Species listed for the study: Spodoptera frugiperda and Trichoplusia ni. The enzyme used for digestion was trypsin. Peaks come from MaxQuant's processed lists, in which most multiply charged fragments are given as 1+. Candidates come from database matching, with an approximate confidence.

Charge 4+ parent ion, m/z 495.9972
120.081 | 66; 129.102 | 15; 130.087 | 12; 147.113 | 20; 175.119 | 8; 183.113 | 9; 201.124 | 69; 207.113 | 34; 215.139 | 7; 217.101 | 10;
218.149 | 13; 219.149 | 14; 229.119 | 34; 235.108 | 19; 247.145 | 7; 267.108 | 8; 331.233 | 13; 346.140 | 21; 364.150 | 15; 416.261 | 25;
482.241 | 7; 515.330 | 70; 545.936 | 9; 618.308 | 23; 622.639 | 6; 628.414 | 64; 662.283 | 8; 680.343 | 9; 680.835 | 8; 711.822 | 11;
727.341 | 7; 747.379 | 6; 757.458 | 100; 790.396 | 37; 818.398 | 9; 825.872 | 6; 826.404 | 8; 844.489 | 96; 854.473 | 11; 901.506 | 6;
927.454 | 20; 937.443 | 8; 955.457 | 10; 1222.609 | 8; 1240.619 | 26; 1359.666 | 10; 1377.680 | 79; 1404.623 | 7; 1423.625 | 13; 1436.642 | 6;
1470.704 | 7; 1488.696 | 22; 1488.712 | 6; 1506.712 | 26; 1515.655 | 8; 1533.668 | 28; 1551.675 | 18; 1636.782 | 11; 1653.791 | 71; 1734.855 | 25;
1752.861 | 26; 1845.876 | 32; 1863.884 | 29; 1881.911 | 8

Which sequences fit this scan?
VEVFEHALEHTAGDDLAK - 99%

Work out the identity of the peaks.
[(1377.680, "y13"), (1653.791, "y15"), (201.124, "a2"), (120.081, "immonium F"), (790.396, "y8"), (229.119, "b2"), (1863.884, "y17-H2O"), (1506.712, "y14"), (1240.619, "y12"), (1752.861, "y16"), (1734.855, "y16-H2O"), (618.308, "y6"), (927.454, "y9"), (147.113, "y1"), (129.102, "y1-H2O"), (219.149, "int VF-CO"), (218.149, "y2"), (331.233, "y3"), (130.087, "y1-NH3"), (1359.666, "y13-H2O"), (818.398, "y15-H2O^2"), (680.343, "y13-H2O^2"), (1881.911, "y17"), (1222.609, "y12-H2O"), (267.108, "int EH"), (680.835, "y13-NH3^2"), (247.145, "int VF"), (1488.712, "y14-H2O"), (825.872, "b15^2")]

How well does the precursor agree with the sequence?
The calculated value is m/z 495.9970, and the resulting error is +0.4 ppm.

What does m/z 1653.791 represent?
The peak at m/z 1653.791 is assigned to y15, which represents the last 15 residues (FEHALEHTAGDDLAK), charge 1+.

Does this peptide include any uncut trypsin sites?
Missed sites: 0.

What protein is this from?
Serine/threonine-protein kinase TOR (SFRICE_000979, A0A2H1WT31, Spodoptera frugiperda), residues 2178 to 2195 (shared; other genes: 2).